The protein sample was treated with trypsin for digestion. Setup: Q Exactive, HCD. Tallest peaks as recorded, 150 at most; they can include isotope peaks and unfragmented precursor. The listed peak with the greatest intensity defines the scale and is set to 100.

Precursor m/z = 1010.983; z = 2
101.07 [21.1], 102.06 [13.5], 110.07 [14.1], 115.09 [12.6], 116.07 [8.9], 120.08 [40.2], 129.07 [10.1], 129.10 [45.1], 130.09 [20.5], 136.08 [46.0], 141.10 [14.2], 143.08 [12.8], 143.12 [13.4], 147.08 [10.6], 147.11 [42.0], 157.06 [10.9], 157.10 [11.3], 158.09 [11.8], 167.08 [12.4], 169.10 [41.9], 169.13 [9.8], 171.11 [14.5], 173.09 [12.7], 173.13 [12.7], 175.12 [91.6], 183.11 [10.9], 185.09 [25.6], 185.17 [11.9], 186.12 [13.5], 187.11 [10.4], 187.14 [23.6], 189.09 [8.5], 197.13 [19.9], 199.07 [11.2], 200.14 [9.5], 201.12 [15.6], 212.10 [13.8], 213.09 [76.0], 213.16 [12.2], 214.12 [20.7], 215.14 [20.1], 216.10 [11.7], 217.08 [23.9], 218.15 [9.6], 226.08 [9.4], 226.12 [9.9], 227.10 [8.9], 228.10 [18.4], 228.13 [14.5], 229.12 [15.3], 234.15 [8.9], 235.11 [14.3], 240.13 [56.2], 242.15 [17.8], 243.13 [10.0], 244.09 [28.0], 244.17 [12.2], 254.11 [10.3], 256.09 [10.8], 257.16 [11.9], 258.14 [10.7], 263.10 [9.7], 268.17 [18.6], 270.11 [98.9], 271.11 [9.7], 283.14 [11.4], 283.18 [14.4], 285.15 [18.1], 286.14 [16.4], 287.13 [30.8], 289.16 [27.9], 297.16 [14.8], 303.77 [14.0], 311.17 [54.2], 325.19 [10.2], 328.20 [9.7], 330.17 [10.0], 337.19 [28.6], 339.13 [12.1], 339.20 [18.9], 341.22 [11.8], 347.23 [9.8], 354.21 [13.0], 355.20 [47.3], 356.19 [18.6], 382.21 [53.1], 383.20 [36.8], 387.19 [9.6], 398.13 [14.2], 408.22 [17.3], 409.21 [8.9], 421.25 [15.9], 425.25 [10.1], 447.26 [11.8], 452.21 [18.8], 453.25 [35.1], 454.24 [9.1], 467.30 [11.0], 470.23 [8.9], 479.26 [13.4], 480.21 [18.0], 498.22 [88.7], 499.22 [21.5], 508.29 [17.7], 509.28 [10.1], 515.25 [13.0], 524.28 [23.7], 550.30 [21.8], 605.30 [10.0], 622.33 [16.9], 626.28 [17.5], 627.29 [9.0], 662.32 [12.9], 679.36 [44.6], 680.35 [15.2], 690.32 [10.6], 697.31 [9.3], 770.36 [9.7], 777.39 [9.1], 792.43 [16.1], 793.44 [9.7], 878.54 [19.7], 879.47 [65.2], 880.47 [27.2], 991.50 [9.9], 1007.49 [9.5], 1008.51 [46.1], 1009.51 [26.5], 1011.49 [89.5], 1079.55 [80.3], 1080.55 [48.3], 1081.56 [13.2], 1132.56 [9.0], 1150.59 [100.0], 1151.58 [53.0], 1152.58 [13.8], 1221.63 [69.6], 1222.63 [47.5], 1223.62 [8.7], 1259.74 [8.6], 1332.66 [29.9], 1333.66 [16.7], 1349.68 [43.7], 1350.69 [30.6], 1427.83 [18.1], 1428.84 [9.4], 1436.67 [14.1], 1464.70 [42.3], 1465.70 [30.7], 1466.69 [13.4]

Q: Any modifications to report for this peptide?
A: Negative.

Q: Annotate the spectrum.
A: y1 = 175.12; y3 = 421.25; y4 = 508.29; y5 = 622.33; y6 = 679.36; y7 = 792.43; y8 = 879.47; y9 = 1008.51; y10 = 1079.55; y11 = 1150.59; y12 = 1221.63; y13 = 1349.68; y14 = 1464.70; y1-NH3 = 158.09; y2-NH3 = 257.16; y5-NH3 = 605.30; y6-NH3 = 662.32; y9-NH3 = 991.50; y11-H2O = 1132.56; y13-NH3 = 1332.66; b2-H2O = 157.06; b3-H2O = 254.11; a2 = 147.08; internal-AAA = 214.12; internal-SLG-H2O = 240.13; internal-SLG = 258.14; internal-PDG = 270.11; internal-LGN = 285.15; internal-DGL = 286.14; internal-ESL = 330.17; internal-PDGL = 383.20; internal-ESLG = 387.19; internal-PDGLD = 498.22; internal-PDGLDQ = 626.28; imm(Q) = 101.07; imm(E) = 102.06; imm(F) = 120.08; internal-PDG 13C = 271.11; y7 13C = 793.44; y8 13C = 880.47; y9 13C = 1009.51; y10 13C = 1080.55; y10 13C2 = 1081.56; y12 13C = 1222.63; y13-NH3 13C = 1333.66; y13 13C = 1350.69; y14 13C = 1465.70

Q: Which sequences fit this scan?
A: SSPDGLDQAAAESLGNSFVR, confident

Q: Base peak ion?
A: That's y11 at m/z 1150.59, in other words the last 11 residues (AAESLGNSFVR), charge 1+.

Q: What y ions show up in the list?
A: y1, y3, y4, y5, y6, y7, y8, y9, y10, y11, y12, y13 and y14.

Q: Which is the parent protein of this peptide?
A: Acetyl-CoA carboxylase, isoform A (Acc, A1Z784), residues 1333 to 1352.

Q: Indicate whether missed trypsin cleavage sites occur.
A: None present.